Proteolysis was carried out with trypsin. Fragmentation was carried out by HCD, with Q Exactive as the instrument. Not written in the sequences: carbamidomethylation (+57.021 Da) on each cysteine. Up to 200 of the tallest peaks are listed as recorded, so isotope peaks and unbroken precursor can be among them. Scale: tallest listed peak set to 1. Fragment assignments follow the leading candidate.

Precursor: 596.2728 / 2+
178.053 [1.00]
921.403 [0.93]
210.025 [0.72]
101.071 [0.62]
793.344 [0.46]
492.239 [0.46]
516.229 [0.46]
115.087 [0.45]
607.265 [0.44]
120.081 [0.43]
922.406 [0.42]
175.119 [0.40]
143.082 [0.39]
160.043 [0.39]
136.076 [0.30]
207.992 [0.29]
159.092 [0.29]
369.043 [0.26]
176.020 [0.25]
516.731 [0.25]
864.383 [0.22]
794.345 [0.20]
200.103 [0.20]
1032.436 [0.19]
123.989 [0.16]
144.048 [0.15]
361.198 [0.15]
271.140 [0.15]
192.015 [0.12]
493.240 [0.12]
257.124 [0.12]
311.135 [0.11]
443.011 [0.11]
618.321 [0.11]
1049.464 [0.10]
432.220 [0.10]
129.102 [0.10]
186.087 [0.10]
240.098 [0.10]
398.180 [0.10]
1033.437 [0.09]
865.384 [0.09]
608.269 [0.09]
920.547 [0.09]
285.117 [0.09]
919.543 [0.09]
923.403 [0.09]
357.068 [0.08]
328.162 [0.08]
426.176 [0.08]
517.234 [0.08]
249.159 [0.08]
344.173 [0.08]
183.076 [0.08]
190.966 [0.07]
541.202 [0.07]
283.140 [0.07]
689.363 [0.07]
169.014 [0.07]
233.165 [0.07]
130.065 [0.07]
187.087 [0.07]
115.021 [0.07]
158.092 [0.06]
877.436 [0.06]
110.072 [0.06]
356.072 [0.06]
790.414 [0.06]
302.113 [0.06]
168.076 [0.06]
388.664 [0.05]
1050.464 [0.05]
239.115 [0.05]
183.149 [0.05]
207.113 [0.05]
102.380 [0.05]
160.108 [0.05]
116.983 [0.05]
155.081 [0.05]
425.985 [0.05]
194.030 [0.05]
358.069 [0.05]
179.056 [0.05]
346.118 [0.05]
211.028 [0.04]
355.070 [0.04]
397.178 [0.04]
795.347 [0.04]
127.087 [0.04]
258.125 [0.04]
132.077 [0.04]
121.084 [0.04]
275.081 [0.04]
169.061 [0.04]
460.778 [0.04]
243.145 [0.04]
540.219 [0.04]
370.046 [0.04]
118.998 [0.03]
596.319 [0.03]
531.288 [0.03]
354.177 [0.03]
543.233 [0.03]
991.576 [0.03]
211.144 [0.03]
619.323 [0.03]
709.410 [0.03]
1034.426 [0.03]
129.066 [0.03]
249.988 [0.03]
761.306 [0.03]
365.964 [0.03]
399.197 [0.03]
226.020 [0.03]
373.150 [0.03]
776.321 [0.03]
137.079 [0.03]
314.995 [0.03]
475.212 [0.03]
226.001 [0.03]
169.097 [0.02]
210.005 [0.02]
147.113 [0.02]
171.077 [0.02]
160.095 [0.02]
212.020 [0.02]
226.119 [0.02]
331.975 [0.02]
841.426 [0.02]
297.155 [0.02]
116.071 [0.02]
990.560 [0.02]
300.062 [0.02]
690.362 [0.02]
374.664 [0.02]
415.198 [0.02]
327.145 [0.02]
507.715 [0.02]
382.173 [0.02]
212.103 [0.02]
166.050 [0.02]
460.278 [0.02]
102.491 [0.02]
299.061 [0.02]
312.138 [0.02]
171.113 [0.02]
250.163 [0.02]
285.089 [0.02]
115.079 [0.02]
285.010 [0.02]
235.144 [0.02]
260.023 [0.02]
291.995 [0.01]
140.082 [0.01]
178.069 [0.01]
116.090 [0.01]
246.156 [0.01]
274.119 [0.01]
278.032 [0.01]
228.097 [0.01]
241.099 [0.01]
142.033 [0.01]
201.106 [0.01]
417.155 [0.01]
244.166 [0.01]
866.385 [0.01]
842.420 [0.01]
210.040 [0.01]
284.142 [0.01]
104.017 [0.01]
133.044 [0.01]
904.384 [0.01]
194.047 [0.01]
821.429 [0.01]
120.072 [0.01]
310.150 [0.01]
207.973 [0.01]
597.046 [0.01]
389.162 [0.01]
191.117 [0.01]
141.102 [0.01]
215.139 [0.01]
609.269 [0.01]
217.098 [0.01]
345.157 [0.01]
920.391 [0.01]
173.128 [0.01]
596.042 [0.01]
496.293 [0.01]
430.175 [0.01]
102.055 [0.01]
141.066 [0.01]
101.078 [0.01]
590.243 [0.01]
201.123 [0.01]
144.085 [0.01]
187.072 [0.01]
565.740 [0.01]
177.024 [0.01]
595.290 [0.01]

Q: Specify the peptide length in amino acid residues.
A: Its length is 10 residues.

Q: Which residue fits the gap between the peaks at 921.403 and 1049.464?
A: Gap: 128.061 | Match: glutamine (Q) | Residue mass: 128.059

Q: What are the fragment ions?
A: {"101.071": "immonium Q", "115.087": "a2", "116.090": "a2 13C", "143.082": "b2", "144.085": "b2 13C", "158.092": "y1-NH3", "159.092": "immonium W", "160.095": "immonium W 13C", "175.119": "y1", "243.145": "a3", "257.124": "internal AQG", "258.125": "internal AQG 13C", "271.140": "b3", "310.150": "b4-H2O", "311.135": "b4-NH3", "312.138": "b4-NH3 13C", "328.162": "b4", "344.173": "y2-NH3", "361.198": "y2", "373.150": "internal AWD", "382.173": "b5-NH3", "388.664": "y5-NH3^2+", "389.162": "y5-NH3^2+ 13C", "397.178": "y5^2+", "399.197": "b5", "430.175": "internal GAWD", "475.212": "y3-NH3", "492.239": "y3", "493.240": "y3 13C", "516.229": "y8-H2O^2+", "516.731": "y8-H2O^2+ 13C", "517.234": "y8-H2O^2+ 13C2", "590.243": "y4-NH3", "607.265": "y4", "608.269": "y4 13C", "609.269": "y4 13C2", "776.321": "y5-NH3", "793.344": "y5", "794.345": "y5 13C", "795.347": "y5 13C2", "864.383": "y6", "865.384": "y6 13C", "866.385": "y6 13C2", "904.384": "y7-NH3", "921.403": "y7", "922.406": "y7 13C", "923.403": "y7 13C2", "1032.436": "y8-NH3", "1033.437": "y8-NH3 13C", "1049.464": "y8", "1050.464": "y8 13C"}

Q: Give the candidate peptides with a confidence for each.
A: AAQGAWDMWR
Match probability: 99%
Runners-up: none

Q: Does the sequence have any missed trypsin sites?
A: No missed cleavages.

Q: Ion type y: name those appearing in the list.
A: y1, y2, y3, y4, y5, y6, y7 and y8.

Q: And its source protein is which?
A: Serum amyloid A protein (SAA1, P19707), residues 27 to 36; the same sequence is also encoded elsewhere (other genes: 1).

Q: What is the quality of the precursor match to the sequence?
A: Compared with the calculated m/z (596.2718), the error amounts to +1.6 ppm.